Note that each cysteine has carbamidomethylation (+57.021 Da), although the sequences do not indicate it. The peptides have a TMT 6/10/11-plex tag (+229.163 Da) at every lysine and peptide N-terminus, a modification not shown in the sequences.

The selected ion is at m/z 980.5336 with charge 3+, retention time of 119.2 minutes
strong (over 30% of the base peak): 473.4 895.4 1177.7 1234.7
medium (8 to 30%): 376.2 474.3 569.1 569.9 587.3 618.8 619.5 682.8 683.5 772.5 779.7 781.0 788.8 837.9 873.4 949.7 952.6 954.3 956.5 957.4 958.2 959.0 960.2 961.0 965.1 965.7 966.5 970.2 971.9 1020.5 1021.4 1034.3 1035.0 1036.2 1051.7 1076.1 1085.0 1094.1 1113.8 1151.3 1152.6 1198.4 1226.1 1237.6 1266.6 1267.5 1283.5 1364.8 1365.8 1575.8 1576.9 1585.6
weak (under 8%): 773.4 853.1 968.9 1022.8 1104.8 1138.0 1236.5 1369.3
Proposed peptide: LFPHEVANVQPVLDMFTGQNPK
Chance of being right: 0.99
PTMs: only the fixed ones | Theoretical neutral mass: 2938.5781 Da | Precursor error: +0.3 ppm | Explained intensity: 43% | Bond coverage: 11 of 21 | Order taken from the database: L1-A7, N8-V9, P11-V12, G18-N20
Assignments:
| m/z | ion |
|---|---|
| 376.2 | y1 |
| 473.4 | y2 |
| 474.3 | y2+i |
| 587.3 | y3 or b3 |
| 618.8 | b9^2 |
| 682.8 | b10^2 |
| 772.5 | y5 or b12-NH3^2 |
| 781.0 | b12^2 |
| 788.8 | y12^2 |
| 837.9 | b13^2 |
| 873.4 | y6 |
| 895.4 | b14^2 |
| 959.0 | y15^2 |
| 1020.5 | y7 |
| 1021.4 | y7+i |
| 1034.3 | b16^2 |
| 1035.0 | y17-H2O^2 |
| 1085.0 | b17^2 |
| 1236.5 | b9 |
| 1266.6 | y9 |
| 1364.8 | b10 |
| 1365.8 | b10+i |
| 1575.8 | y12 |

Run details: The material is from Mus musculus. The sample: material: liver; strain: Collaborative Cross inbred strains (mixed); mixed: 10 Collaborative Cross mice of both sexes plus pooled reference channel. Enzyme: trypsin. Spectra from Orbitrap Fusion Lumos, fragmentation method CID. MS2 resolution: low (0.5 m/z tolerance).